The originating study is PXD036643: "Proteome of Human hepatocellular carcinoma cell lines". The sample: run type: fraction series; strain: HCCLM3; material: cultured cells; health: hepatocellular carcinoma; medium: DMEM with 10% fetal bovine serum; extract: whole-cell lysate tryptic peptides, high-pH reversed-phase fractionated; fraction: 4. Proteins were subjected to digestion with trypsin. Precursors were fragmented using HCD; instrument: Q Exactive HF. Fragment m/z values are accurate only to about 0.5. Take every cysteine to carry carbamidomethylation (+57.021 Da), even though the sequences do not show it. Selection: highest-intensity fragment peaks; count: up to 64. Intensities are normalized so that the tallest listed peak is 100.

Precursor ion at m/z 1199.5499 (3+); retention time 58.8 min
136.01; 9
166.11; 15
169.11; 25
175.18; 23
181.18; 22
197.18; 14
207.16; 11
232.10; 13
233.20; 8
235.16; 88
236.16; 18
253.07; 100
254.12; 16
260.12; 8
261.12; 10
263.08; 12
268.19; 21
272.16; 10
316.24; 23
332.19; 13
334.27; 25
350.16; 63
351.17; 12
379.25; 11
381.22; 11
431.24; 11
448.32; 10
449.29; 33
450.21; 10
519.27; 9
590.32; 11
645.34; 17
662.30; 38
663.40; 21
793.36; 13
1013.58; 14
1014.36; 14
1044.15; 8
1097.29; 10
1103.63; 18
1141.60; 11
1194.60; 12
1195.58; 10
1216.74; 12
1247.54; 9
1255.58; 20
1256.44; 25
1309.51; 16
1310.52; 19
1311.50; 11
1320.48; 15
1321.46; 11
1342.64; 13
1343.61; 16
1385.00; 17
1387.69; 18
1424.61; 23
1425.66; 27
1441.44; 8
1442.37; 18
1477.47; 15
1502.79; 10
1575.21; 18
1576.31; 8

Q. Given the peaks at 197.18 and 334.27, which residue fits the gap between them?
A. The spacing comes out at 137.09. That corresponds to histidine (H), residue mass 137.06.

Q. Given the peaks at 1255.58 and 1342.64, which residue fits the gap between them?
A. Here the gap is 87.06, a match for serine (S) with its residue mass of 87.03.

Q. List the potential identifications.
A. VPHDPVALEEHFRDDDEGPVSNQGYMPYLNR [very high, 99%]

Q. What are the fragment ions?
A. 136.01 -> imm(Y); 169.11 -> a2; 175.18 -> y1; 197.18 -> b2; 272.16 -> y2-NH3; 316.24 -> b3-H2O; 334.27 -> b3; 431.24 -> b4-H2O; 449.29 -> b4; 450.21 -> b4 13C; 645.34 -> b6; 662.30 -> y5; 663.40 -> y5 13C; 793.36 -> y6; 1013.58 -> y8; 1141.60 -> y9; 1255.58 -> y10; 1342.64 -> y11; 1385.00 -> y23(2+); 1441.44 -> y24(2+); 1575.21 -> y27(2+)

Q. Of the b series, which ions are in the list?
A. b2, b3, b4 and b6.

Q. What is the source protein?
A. Switch-associated protein 70 (SWAP70, Q9UH65), residues 45 to 75.